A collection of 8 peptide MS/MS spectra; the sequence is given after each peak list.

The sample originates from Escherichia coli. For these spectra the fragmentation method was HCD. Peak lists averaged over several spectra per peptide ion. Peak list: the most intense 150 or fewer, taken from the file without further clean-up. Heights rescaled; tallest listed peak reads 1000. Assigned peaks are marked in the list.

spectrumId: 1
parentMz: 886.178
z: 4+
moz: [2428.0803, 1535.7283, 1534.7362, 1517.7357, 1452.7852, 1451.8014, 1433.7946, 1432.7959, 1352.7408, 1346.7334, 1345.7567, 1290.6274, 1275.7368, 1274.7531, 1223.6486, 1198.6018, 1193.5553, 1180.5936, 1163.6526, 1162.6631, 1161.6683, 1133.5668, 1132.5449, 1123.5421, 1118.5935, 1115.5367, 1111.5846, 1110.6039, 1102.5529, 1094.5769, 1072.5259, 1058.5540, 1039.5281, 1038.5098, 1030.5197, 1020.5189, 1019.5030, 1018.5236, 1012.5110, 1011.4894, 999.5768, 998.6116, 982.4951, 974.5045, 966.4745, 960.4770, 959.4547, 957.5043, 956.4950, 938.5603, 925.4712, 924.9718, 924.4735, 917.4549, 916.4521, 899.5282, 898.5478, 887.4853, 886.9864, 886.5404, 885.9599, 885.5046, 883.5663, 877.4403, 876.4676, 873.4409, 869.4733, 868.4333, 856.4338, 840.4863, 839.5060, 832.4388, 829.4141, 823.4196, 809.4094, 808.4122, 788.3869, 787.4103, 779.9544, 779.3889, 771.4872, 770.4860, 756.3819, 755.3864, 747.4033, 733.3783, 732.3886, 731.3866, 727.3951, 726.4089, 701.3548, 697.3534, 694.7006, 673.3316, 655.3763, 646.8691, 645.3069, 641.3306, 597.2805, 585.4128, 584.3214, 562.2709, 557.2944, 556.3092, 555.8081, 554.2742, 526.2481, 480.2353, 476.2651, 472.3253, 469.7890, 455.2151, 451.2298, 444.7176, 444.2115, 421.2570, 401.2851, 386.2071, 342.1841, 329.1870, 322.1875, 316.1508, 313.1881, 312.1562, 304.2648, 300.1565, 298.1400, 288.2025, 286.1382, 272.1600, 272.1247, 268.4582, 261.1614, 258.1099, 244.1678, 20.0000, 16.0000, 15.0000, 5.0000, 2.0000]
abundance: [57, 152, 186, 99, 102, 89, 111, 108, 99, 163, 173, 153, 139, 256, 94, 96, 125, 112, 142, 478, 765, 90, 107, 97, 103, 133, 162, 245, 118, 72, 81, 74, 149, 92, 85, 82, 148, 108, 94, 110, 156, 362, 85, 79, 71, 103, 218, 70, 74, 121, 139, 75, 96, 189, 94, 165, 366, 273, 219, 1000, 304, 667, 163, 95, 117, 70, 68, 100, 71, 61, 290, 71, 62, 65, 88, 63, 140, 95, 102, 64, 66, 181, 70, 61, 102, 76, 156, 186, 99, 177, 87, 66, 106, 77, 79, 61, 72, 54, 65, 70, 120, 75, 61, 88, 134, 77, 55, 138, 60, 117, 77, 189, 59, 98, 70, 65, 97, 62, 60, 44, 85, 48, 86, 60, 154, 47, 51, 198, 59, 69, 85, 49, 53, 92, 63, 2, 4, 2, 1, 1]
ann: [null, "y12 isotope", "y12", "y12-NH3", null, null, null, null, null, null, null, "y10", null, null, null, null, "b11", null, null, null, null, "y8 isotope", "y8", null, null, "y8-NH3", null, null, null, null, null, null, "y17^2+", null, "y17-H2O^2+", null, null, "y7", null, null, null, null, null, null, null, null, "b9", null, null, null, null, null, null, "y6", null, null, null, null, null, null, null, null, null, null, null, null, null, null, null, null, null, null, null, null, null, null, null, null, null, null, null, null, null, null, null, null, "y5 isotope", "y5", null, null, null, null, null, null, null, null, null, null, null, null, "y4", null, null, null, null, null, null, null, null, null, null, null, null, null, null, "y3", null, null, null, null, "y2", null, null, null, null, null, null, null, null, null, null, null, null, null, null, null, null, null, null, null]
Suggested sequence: VGM(+15.99)TQQQVAYALGTPLMSDPFGTNTWFYVFR
Confidence: 0.90
Bonds covered: 12 of 30

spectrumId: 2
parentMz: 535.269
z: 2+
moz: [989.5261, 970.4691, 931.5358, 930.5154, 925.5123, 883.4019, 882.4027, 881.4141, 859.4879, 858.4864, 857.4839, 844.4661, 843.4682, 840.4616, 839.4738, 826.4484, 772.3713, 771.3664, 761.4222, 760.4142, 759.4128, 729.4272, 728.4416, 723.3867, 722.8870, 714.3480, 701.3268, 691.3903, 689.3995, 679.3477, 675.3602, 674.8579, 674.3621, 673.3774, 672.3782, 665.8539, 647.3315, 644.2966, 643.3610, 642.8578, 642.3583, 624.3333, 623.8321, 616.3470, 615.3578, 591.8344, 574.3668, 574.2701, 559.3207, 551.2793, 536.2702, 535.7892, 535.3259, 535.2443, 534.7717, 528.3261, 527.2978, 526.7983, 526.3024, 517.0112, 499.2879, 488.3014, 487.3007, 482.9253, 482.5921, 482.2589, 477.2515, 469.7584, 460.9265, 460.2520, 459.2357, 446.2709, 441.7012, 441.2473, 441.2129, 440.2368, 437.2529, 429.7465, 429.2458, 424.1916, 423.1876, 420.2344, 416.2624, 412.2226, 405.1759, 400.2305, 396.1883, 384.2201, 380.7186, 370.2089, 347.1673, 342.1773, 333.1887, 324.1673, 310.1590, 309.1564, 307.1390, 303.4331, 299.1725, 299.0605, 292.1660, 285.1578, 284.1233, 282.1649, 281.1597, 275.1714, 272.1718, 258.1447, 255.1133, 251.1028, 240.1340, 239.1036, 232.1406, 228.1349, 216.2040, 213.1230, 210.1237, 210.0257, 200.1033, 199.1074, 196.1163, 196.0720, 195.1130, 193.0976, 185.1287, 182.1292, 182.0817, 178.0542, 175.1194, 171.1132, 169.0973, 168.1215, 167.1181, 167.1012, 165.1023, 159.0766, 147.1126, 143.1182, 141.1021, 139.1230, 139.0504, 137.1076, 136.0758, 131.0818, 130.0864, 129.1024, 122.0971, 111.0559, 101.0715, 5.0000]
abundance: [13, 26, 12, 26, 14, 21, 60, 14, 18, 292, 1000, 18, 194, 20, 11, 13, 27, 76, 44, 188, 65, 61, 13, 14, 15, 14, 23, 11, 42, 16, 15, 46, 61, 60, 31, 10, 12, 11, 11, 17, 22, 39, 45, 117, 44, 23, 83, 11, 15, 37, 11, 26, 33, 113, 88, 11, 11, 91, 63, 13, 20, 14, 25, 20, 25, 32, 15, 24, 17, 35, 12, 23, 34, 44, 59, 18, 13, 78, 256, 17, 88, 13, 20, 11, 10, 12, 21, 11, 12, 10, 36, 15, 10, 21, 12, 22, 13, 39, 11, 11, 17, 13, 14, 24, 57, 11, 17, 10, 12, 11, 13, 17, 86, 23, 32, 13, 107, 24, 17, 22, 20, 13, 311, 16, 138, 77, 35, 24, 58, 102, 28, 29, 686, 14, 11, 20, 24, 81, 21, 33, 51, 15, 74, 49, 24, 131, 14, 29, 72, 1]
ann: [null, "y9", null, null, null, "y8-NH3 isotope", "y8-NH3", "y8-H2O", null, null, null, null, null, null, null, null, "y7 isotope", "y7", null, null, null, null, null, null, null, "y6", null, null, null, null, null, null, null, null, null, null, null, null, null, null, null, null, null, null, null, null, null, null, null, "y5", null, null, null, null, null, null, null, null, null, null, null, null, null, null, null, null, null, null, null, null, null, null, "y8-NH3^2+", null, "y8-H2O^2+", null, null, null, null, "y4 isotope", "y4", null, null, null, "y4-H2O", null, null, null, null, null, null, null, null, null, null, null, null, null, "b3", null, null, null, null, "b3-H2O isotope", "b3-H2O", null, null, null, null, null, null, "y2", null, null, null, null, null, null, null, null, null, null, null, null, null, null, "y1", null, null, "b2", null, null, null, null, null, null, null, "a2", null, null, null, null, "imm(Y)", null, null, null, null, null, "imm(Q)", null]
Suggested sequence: VAQGYKPSGY
Confidence: 0.90
Bonds covered: 8 of 9

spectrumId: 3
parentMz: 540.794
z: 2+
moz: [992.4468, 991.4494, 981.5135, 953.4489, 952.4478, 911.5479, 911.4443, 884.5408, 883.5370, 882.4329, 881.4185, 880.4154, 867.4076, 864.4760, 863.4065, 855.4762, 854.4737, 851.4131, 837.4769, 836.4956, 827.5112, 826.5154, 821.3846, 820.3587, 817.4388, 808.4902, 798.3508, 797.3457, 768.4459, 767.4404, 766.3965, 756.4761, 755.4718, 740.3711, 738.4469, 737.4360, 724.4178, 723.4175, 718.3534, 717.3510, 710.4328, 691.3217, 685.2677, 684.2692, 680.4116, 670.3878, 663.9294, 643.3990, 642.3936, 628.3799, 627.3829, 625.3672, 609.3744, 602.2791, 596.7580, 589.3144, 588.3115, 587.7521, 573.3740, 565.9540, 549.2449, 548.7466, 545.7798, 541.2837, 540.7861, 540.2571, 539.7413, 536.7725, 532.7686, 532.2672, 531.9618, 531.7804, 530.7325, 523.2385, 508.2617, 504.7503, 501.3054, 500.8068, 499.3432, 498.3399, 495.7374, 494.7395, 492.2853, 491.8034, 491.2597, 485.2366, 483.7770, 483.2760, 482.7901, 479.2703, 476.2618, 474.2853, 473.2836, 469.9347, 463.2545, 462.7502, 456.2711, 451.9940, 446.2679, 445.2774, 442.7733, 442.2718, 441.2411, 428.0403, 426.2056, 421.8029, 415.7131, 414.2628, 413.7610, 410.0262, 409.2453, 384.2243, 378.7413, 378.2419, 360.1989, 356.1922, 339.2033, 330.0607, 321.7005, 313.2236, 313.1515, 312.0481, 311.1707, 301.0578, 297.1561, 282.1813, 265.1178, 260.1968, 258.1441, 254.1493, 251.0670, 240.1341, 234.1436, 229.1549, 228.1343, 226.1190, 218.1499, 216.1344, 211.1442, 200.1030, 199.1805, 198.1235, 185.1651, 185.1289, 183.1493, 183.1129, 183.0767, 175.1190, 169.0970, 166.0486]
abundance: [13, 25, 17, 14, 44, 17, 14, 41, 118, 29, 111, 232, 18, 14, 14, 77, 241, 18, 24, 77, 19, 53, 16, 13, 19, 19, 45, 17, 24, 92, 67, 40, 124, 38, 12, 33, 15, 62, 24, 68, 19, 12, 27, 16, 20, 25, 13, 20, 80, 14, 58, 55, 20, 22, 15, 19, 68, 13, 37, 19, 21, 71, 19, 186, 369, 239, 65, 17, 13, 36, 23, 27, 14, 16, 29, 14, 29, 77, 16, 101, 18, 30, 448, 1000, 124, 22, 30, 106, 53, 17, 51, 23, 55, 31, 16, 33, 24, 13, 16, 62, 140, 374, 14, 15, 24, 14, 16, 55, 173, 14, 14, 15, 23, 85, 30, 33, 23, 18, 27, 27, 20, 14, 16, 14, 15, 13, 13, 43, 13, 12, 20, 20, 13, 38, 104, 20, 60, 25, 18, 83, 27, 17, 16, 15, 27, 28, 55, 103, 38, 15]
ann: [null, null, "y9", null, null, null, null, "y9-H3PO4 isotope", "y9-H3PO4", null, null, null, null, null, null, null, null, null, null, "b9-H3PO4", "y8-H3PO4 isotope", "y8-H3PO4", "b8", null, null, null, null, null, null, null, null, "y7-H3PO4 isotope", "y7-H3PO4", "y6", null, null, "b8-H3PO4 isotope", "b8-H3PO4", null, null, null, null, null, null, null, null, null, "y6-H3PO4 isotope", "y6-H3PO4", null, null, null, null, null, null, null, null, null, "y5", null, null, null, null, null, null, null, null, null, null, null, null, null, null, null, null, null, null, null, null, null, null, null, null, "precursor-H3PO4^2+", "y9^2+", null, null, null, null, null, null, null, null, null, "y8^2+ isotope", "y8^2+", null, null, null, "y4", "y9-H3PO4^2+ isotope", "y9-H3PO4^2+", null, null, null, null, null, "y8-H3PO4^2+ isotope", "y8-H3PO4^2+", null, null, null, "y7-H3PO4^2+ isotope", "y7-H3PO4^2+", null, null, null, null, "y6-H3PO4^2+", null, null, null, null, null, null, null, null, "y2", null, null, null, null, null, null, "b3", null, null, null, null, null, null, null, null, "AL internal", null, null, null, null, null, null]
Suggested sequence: VGALS(+79.97)KGQLK
Confidence: 0.99
Bonds covered: 7 of 9

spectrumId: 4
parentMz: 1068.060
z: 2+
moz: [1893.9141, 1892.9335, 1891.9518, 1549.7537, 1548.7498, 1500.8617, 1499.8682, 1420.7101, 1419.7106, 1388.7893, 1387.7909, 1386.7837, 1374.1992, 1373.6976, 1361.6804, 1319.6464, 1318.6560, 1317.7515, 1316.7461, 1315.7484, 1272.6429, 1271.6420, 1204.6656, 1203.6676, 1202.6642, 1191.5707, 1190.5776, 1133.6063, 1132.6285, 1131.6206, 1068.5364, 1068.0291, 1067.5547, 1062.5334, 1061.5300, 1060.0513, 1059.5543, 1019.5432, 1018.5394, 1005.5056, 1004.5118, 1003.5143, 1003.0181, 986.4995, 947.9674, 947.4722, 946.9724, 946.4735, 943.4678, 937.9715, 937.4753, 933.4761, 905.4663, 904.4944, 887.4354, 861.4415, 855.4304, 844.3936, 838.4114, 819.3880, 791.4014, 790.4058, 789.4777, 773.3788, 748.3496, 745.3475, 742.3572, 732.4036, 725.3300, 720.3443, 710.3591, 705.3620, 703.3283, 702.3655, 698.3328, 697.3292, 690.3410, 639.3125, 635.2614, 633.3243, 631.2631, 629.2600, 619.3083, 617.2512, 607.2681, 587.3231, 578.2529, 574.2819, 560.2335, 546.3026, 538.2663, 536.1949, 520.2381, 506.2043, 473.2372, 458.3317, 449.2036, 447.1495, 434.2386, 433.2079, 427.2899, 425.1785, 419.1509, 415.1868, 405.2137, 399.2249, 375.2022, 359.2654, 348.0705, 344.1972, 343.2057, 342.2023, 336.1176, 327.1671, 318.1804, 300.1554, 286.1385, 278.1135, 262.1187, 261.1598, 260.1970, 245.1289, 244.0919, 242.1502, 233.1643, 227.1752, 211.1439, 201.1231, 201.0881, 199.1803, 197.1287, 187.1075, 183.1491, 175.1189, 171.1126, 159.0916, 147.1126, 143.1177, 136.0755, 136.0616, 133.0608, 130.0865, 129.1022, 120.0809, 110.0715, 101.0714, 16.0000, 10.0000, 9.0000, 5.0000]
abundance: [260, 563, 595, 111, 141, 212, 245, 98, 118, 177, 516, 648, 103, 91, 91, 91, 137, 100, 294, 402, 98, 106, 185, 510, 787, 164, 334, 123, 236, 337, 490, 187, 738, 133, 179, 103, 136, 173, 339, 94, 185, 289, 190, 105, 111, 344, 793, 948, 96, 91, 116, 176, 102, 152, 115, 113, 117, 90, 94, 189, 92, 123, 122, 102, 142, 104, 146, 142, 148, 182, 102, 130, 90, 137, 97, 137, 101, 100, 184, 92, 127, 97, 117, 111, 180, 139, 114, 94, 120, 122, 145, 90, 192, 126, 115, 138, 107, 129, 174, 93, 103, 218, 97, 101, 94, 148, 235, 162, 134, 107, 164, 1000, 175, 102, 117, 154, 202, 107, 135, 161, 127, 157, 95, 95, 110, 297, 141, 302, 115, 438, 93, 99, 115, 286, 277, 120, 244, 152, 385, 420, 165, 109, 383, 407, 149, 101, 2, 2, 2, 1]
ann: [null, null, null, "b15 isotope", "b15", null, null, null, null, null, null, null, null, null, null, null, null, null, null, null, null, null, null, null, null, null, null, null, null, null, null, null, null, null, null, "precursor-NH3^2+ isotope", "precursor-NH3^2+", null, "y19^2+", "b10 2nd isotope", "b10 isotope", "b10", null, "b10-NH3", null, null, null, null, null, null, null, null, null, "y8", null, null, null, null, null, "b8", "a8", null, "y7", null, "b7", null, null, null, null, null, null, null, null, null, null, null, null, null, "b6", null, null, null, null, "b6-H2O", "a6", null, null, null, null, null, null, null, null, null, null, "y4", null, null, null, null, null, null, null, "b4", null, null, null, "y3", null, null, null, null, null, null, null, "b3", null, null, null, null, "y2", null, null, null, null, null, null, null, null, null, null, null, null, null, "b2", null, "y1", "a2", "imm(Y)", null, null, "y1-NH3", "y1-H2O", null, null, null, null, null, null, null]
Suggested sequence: VAEN(+0.98)GYIAIALN(+0.98)DTTEVVIK
Confidence: 0.98
Bonds covered: 15 of 19

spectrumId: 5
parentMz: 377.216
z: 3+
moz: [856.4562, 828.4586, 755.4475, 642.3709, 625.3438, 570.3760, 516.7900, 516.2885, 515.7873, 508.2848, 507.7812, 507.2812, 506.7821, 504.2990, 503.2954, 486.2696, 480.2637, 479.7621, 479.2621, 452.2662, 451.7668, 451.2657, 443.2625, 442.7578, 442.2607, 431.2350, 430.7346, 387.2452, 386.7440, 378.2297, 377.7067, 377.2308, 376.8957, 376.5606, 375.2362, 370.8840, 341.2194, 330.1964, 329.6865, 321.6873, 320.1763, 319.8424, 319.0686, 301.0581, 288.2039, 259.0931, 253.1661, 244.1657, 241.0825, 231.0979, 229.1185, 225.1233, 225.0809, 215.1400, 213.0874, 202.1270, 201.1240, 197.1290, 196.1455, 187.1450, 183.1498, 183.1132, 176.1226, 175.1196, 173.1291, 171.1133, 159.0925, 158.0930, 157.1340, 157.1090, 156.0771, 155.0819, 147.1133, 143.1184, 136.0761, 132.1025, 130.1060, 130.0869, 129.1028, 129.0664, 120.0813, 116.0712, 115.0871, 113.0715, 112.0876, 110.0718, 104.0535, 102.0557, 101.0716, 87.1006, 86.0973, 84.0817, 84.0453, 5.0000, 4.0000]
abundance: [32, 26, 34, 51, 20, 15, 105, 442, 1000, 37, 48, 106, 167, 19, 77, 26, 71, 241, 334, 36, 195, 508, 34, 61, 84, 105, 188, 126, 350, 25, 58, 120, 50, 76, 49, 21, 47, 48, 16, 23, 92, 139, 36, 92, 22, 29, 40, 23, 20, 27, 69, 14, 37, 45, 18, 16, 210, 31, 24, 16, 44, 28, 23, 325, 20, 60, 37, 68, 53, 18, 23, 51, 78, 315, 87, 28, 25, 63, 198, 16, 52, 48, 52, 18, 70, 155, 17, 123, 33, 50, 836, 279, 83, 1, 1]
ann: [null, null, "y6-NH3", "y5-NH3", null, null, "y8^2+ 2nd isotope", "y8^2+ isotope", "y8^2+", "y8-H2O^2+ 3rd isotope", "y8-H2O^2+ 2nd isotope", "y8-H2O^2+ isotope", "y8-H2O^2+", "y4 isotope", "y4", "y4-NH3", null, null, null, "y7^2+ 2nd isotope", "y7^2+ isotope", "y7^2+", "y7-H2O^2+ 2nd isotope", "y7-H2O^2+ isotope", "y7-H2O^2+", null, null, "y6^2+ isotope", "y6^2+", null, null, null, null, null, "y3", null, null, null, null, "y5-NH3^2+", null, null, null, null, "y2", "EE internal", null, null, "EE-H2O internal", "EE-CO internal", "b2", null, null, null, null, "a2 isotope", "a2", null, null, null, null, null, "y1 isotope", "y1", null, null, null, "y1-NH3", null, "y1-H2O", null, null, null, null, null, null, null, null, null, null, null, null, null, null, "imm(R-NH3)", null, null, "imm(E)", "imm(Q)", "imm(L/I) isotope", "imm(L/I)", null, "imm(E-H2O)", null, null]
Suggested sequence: VEELRQSLR
Confidence: 0.99
Bonds covered: 7 of 8

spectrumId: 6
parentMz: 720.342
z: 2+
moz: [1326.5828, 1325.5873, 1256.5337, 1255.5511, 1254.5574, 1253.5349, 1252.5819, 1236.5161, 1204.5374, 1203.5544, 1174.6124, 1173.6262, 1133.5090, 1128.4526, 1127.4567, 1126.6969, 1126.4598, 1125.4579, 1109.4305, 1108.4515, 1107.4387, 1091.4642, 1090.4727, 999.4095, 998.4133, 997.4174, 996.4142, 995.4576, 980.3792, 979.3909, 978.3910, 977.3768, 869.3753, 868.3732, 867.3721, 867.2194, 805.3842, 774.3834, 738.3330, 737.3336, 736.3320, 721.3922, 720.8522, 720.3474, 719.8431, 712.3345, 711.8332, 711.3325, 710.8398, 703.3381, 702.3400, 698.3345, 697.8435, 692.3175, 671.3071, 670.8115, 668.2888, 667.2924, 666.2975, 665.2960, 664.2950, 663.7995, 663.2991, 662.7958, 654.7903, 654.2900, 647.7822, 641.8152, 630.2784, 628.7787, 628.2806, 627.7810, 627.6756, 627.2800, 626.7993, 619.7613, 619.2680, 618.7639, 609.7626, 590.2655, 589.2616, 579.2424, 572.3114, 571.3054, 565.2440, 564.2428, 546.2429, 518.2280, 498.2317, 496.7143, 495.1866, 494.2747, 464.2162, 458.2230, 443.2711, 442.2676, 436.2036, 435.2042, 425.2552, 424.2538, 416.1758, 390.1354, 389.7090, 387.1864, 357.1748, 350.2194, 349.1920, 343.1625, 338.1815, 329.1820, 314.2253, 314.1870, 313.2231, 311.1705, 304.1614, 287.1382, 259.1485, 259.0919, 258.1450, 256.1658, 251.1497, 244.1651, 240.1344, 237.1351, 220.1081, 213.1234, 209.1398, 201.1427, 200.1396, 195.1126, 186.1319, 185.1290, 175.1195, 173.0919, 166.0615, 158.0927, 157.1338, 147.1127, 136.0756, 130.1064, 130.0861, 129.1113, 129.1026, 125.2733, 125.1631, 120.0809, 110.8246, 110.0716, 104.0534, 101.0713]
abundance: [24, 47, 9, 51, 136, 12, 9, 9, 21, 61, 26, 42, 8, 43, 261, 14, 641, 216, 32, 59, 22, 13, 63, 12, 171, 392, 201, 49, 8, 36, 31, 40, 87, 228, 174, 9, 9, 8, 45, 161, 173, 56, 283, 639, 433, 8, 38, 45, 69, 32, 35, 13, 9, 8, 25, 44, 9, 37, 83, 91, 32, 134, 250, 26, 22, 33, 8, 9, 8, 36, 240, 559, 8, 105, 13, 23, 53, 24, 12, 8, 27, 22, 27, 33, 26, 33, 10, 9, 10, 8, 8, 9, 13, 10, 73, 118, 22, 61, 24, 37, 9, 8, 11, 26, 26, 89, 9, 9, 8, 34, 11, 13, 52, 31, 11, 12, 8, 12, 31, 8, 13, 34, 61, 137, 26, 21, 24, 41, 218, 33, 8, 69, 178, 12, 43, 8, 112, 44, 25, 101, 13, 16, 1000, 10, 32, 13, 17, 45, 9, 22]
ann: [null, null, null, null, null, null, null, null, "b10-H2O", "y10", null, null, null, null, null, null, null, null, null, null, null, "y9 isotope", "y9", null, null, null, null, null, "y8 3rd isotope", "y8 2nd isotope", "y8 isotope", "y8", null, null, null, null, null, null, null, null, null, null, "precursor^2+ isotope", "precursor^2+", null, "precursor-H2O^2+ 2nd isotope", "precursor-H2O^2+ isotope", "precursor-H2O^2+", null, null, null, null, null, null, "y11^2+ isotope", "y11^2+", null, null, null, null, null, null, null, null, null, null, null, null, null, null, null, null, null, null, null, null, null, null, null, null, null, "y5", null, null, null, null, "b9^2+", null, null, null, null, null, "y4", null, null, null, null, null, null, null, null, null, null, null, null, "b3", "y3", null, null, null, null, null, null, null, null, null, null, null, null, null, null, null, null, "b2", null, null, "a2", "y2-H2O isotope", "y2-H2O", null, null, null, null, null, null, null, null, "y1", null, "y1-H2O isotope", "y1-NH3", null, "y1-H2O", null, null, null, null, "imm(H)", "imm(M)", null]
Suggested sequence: VHLITC(+57.02)HN(+0.98)DMAK
Confidence: 0.90
Bonds covered: 8 of 11

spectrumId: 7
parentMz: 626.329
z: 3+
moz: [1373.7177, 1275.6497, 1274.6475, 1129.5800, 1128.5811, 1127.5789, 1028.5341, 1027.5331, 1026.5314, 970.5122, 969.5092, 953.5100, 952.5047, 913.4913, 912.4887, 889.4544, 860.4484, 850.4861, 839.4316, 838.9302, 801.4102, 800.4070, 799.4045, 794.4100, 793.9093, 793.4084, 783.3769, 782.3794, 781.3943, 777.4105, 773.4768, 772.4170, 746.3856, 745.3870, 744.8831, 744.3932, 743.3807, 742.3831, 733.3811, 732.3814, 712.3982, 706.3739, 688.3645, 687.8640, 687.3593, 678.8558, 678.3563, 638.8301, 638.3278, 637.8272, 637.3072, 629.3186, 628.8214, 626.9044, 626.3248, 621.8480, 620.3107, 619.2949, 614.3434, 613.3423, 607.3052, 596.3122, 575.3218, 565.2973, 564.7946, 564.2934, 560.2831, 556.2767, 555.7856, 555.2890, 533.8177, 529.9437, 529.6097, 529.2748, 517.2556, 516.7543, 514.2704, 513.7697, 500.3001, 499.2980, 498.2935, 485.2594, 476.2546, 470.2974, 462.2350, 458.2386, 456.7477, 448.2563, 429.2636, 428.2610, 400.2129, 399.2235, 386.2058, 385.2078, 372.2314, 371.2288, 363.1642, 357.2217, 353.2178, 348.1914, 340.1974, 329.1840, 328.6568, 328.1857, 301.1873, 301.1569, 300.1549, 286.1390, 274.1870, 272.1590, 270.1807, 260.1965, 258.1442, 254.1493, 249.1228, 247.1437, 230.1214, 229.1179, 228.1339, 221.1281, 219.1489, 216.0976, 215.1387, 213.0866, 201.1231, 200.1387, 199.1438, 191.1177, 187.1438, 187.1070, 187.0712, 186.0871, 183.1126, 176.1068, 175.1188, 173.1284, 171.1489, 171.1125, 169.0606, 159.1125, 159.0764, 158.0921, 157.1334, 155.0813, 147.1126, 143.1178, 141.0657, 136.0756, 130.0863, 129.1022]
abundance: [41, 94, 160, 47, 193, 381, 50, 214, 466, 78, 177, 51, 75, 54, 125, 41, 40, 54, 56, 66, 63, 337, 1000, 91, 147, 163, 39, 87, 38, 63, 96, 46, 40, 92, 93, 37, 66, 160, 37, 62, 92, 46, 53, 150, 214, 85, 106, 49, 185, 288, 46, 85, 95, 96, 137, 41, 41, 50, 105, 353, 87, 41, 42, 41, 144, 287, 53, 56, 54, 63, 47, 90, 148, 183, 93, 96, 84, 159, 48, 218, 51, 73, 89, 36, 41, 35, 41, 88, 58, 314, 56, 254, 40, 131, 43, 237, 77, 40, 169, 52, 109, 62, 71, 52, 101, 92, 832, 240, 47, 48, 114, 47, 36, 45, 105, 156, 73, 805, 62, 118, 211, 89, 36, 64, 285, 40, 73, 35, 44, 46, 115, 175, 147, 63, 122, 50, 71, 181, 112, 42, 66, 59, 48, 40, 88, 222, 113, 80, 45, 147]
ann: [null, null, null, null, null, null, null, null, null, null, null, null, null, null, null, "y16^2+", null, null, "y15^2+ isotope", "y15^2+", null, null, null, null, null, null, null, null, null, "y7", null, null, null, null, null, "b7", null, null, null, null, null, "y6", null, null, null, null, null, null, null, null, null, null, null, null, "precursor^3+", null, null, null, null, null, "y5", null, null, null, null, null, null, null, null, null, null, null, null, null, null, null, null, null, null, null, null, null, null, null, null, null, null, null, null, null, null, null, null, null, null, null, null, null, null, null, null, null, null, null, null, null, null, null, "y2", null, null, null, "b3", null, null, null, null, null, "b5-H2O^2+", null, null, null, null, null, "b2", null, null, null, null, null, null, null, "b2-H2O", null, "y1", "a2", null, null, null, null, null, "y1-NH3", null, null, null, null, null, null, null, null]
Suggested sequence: VTGKSRDDLQAVMAMVR
Confidence: 0.90
Bonds covered: 9 of 16

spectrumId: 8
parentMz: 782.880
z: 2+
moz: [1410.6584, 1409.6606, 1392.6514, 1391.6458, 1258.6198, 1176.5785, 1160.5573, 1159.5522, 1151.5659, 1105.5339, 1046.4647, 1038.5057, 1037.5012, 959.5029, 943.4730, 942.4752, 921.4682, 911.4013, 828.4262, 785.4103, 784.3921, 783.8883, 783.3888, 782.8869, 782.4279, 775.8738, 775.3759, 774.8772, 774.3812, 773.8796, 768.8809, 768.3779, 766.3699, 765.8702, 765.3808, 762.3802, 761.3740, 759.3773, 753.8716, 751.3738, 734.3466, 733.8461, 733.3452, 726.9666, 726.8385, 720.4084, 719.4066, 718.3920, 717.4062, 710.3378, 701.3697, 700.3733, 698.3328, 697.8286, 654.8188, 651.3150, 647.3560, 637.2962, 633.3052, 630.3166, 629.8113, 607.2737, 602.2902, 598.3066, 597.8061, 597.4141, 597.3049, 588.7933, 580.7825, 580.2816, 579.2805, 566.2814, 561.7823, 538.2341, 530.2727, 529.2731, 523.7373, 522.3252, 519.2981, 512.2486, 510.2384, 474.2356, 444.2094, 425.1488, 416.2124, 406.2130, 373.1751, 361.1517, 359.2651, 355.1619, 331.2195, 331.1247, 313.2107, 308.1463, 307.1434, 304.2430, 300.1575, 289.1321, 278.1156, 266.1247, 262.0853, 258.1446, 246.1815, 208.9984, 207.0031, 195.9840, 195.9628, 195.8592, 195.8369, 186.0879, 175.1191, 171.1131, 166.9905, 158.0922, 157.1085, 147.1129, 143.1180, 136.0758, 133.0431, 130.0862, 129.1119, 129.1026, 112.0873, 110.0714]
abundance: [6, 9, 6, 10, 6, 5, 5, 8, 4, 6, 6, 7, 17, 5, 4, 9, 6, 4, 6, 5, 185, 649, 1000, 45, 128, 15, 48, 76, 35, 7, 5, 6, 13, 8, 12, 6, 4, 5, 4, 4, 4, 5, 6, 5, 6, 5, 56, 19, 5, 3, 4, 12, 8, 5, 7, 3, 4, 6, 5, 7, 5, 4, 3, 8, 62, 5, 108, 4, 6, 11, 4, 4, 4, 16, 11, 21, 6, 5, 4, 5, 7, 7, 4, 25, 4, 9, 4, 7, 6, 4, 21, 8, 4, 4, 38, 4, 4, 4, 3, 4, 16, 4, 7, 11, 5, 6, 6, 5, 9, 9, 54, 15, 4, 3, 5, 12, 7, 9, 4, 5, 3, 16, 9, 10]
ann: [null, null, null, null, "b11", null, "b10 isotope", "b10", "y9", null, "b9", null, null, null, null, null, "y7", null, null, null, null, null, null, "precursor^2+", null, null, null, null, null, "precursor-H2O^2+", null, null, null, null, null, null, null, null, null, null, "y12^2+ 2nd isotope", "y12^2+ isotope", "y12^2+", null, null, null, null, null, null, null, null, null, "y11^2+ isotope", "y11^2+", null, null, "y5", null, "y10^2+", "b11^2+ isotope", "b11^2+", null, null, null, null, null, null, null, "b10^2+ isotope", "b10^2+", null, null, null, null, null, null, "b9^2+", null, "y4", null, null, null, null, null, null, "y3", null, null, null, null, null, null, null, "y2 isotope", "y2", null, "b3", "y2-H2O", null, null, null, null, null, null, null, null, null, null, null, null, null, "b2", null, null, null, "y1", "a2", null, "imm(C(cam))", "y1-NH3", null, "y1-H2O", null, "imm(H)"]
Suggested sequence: VAENTEHHQLVC(+57.02)K
Confidence: 0.99
Bonds covered: 10 of 12